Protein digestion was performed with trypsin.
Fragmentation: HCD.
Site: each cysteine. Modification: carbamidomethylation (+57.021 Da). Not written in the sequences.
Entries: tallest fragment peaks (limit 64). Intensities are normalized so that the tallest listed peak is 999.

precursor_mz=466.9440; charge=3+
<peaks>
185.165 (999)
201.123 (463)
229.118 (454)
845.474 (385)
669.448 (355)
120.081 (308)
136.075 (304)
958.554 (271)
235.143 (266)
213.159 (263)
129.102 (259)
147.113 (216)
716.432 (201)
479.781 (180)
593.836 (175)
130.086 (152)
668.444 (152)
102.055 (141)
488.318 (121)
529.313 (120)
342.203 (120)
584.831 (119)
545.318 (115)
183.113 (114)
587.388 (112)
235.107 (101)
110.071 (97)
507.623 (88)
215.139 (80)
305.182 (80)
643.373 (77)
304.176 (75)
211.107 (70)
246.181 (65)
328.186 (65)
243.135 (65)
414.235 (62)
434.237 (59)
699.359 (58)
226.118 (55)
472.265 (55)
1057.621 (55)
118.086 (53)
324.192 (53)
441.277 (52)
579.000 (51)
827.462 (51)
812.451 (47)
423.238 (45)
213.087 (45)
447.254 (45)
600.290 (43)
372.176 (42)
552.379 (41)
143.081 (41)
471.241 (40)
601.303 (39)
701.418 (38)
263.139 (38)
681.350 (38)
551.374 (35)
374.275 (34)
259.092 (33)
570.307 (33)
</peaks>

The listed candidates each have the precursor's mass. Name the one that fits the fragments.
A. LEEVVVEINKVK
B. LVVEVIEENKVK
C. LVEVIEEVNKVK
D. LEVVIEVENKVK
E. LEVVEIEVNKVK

Choose C, LVEVIEEVNKVK.

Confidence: confident
Peak annotations:
| m/z | ion |
|---|---|
| 147.113 | y1 |
| 246.181 | y2 |
| 374.275 | y3 |
| 488.318 | y4 |
| 587.388 | y5 |
| 716.432 | y6 |
| 845.474 | y7 |
| 423.238 | y7^2+ |
| 958.554 | y8 |
| 479.781 | y8^2+ |
| 1057.621 | y9 |
| 529.313 | y9^2+ |
| 593.836 | y10^2+ |
| 643.373 | y11^2+ |
| 213.159 | b2 |
| 342.203 | b3 |
| 441.277 | b4 |
| 812.451 | b7 |
| 129.102 | y1-H2O |
| 130.086 | y1-NH3 |
| 827.462 | y7-H2O |
| 414.235 | y7-H2O^2+ |
| 584.831 | y10-H2O^2+ |
| 324.192 | b3-H2O |
| 185.165 | a2 |
| 201.123 | VE-CO internal |
| 211.107 | VE-H2O internal |
| 215.139 | IE-CO internal |
| 229.118 | VE internal |
| 243.135 | IE internal |
| 259.092 | EE internal |
| 328.186 | VEV internal |
| 372.176 | IEE internal |
| 471.241 | EVIE internal |
| 102.055 | imm. E |